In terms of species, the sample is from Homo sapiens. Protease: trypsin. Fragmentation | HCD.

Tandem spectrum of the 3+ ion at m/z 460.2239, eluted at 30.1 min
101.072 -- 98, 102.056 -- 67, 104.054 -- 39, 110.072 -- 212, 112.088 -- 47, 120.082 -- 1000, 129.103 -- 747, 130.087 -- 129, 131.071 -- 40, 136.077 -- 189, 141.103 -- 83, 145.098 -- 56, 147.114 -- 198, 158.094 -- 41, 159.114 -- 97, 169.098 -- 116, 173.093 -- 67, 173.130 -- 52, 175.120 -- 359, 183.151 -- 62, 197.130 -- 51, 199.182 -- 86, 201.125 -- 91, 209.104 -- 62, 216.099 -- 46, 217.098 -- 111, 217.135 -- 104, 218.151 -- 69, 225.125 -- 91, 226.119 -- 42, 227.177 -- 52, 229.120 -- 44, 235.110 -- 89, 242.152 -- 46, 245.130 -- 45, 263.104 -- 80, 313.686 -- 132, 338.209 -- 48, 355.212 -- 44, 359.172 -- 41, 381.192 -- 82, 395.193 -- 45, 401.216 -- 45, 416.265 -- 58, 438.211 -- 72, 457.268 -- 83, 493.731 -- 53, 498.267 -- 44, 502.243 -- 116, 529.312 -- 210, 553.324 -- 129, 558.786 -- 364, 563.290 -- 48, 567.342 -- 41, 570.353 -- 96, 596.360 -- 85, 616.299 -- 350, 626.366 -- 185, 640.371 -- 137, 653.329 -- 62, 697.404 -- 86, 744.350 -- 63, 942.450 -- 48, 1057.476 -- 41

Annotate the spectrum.
175.12: y1 +R; 381.19: y6++; 438.21: y7++ +N; 502.24: y8++ +Q; 558.79: y9++ +L; 616.30: y10++ +D; 263.10: b2 +FD; 158.09: y1-NH3; 744.35: y6-NH3; 493.73: y8-NH3++; 235.11: a2; 101.07: imm. Q; 104.05: imm. M; 112.09: imm. R-NH3; 120.08: imm. F

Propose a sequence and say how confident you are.
FDLQNPSRMDR (prob. 0.99)

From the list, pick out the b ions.
b2.

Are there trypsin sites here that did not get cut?
Number missed: 1, directly after R8.

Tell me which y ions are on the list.
y1, y6, y7, y8, y9 and y10.